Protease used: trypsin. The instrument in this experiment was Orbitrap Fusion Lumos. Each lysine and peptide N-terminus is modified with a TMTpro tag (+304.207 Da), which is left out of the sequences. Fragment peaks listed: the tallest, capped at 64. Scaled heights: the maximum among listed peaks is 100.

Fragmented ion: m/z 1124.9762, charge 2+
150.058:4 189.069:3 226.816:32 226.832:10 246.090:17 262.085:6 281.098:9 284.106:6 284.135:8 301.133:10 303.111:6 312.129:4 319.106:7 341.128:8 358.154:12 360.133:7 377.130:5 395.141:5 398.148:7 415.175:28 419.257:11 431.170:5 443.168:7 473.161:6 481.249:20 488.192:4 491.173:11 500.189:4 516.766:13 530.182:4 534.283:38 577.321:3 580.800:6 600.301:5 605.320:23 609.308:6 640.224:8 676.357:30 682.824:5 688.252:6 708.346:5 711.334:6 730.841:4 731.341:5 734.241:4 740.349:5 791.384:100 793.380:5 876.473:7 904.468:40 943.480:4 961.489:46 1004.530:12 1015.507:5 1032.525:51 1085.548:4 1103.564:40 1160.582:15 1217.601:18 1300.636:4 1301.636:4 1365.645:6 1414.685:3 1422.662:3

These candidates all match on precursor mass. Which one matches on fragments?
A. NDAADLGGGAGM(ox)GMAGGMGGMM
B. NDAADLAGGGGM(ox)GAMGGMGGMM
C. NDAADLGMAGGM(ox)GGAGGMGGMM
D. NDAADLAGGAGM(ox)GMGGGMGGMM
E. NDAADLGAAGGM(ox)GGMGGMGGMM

Pick E, NDAADLGAAGGM(ox)GGMGGMGGMM. Matched b and y ions stand at 11 for A, 11 for B, 11 for C, 13 for D and 15 for E.

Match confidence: 98%
Peak identities:
- y1+, 150.058
- int. GM, 189.069
- int. GGM, 246.090
- int. GGM(ox), 262.085
- y2+, 281.098
- int. GGMG, 303.111
- int. GGM(ox)G, 319.106
- y4-H2O+, 377.130
- y4+, 395.141
- b1+, 419.257
- b2+, 534.283
- a3+, 577.321
- b3+, 605.320
- y7+, 640.224
- b4+, 676.357
- b5+, 791.384
- a6+, 876.473
- b6+, 904.468
- b7-H2O+, 943.480
- b7+, 961.489
- a8+, 1004.530
- b8-NH3+, 1015.507
- b8+, 1032.525
- b9-H2O+, 1085.548
- b9+, 1103.564
- b10+, 1160.582
- b11+, 1217.601
- b12-CH4SO+, 1300.636
- b12-CH4SO+ M+1, 1301.636
- b14-CH4SO+, 1414.685